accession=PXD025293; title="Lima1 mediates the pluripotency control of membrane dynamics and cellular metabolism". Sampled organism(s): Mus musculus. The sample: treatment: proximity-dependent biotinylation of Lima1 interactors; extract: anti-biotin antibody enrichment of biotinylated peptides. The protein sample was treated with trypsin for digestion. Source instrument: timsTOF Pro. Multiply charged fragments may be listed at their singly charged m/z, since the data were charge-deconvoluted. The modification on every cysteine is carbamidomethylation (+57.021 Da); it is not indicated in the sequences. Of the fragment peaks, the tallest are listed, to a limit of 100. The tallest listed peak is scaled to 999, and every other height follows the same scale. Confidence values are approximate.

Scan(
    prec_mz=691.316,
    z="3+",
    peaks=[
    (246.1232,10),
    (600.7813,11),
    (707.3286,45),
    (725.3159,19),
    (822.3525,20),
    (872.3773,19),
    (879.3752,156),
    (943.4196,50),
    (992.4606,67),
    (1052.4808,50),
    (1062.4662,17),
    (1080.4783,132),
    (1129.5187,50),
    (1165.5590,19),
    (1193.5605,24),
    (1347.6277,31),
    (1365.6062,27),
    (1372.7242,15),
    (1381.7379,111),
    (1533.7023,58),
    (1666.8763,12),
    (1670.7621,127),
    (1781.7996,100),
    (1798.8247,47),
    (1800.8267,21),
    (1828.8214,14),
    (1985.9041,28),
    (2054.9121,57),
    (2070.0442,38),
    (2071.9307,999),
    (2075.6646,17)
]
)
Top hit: SWQHWFAHIGDWCVSR (very high, 99%)
Modifications: only the fixed ones | Chemical formula: C96H126N28O23S | Theoretical neutral mass: 2070.9271 Da | Backbone bonds with an ion: 10 of 15 | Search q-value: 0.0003 | From protein: Valine--tRNA ligase, mitochondrial (Vars2, Q3U2A8) | Location: 510-525 | Observed mass: 2070.926 Da | Order not shown by the fragments: S1-W2, W12-R16
Peak annotations: 707.3286 is y5, 822.3525 is y6, 879.3752 is y7, 992.4606 is y8, 1129.5187 is y9, 600.7813 is y10^2, 1347.6277 is y11, 1533.7023 is y12, 1670.7621 is y13, 1798.8247 is y14, 725.3159 is b5, 872.3773 is b6, 943.4196 is b7, 1080.4783 is b8, 1193.5605 is b9, 1365.6062 is b11, 1781.7996 is y14-17, 1062.4662 is b8-18, 246.1232 is a2, 1052.4808 is a8, 2071.9307 is precursor